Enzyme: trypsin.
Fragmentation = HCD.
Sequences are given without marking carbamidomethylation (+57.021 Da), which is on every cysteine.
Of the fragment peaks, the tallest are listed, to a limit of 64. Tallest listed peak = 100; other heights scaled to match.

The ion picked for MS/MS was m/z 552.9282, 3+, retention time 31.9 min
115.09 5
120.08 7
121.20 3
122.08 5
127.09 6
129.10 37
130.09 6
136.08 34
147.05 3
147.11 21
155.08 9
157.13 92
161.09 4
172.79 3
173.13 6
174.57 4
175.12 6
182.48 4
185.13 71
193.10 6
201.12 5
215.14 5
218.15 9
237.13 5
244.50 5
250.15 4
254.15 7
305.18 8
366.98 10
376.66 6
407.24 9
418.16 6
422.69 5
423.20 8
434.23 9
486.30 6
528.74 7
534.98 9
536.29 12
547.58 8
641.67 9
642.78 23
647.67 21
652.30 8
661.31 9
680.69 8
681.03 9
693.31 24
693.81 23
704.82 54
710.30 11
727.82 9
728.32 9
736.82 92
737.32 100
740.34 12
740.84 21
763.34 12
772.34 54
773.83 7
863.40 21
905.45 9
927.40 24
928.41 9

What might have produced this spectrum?
LASTNDKGSMAM[Oxidation]ESAK - high, 95%

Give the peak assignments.
129.10: y1-H2O, 130.09: y1-NH3, 147.11: y1, 157.13: a2, 185.13: b2, 201.12: y2-NH3, 218.15: y2, 254.15: b3-H2O, 305.18: y3, 418.16: internal STND, 434.23: y4, 642.78: y12(2+), 652.30: y6, 661.31: y13-CH4SO(2+), 693.31: y13(2+), 704.82: y14-CH4SO(2+), 727.82: y14-H2O(2+), 728.32: y14-NH3(2+), 736.82: y14(2+), 737.32: y14(2+) 13C, 763.34: y15-H2O(2+), 772.34: y15(2+), 863.40: y9-CH4SO, 927.40: y9